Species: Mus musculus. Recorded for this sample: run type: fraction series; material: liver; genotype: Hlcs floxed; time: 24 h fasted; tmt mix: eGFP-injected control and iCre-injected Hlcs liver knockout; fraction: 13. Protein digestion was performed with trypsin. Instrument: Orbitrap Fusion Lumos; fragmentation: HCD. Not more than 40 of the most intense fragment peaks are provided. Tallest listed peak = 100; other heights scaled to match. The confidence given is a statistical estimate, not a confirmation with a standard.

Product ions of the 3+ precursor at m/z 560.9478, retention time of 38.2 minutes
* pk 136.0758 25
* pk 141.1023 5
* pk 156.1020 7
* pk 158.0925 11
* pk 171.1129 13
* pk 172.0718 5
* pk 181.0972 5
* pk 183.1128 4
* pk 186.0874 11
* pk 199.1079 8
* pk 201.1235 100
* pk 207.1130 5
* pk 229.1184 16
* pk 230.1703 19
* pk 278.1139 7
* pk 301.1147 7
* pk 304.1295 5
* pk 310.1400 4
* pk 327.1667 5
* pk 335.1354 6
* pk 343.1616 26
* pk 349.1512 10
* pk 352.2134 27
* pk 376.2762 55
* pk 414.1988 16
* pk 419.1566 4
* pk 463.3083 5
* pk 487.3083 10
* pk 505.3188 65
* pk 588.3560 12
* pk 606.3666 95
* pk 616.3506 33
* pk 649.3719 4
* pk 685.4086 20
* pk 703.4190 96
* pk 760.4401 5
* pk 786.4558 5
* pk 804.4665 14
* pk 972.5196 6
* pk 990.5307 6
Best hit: DINAYNGETPTEK[+229.1629]
Posterior probability: 0.99
Modified residues: a TMT 6/10/11-plex tag on K13 | Elemental formula: C69[13C]4H114N17[15N]O27 | Bonds covered: 9 of 12 | Source protein: Peroxiredoxin-6 (Prdx6, O08709) | Location: 85-97 | Neutral mass: 1679.822 Da | Stretches of unproven order: D1-I2, Y5-N6, G7-E8
Peak identities: {"Y immonium": 136.0758, "internal NA-CO": 158.0925, "internal TP-CO": 171.1129, "internal NG": 172.0718, "internal TP-H2O": 181.0972, "internal NA": 186.0874, "internal TP": 199.1079, "a2": 201.1235, "b2": 229.1184, "tag ion": 230.1703, "internal YN": 278.1139, "internal NGE": 301.1147, "internal YNG": 335.1354, "b3": 343.1616, "internal NAY": 349.1512, "y4++": 352.2134, "y1": 376.2762, "b4": 414.1988, "y2-H2O": 487.3083, "y2": 505.3188, "y3-H2O": 588.3560, "y3": 606.3666, "y4-H2O": 685.4086, "y4": 703.4190, "y5-H2O": 786.4558, "y5": 804.4665, "y7-H2O": 972.5196, "y7": 990.5307}